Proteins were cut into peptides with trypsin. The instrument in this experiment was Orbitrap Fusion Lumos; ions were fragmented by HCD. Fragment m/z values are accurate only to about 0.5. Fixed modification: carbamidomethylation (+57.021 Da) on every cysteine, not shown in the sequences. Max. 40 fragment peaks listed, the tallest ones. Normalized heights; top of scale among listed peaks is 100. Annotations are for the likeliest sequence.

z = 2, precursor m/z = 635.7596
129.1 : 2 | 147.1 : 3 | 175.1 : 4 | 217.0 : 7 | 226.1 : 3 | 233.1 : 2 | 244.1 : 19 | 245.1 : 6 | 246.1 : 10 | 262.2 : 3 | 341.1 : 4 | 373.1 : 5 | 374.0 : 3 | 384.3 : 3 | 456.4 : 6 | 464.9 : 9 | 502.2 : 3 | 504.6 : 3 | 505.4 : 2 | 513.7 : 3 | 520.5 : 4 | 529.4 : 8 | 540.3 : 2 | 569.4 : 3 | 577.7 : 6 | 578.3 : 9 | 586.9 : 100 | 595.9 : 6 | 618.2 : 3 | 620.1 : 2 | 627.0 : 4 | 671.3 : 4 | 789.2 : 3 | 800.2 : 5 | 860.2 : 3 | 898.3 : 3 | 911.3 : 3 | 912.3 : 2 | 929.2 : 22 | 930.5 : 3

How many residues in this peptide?
10 residues in total.

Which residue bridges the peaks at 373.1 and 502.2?
The gap comes to 129.1. The residue that fits is glutamate (E), residue mass 129.0.

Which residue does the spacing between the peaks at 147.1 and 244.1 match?
gap=97.0; residue=proline (P); residue mass=97.1

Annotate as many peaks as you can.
{"y1 +K": 147.1, "y2 +P": 244.1, "y7": 898.3, "y9^2 +EQ": 578.3, "b3 +DEQ": 373.1, "b4 +E": 502.2, "b6 +MR": 789.2, "b7 +A": 860.2, "y1-H2O": 129.1, "y2-H2O": 226.1, "y4-H3PO4": 384.3, "y5-H3PO4": 540.3, "y6-H3PO4": 671.3, "y7-H3PO4": 800.2, "y8-H3PO4^2": 464.9, "y9-H3PO4^2": 529.4, "b8-H3PO4": 929.2, "a2": 217.0, "prec-H3PO4^2": 586.9}

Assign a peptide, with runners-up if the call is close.
DEQEMRAS[Phospho]PK (0.98)

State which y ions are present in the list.
y1, y2, y7 and y9.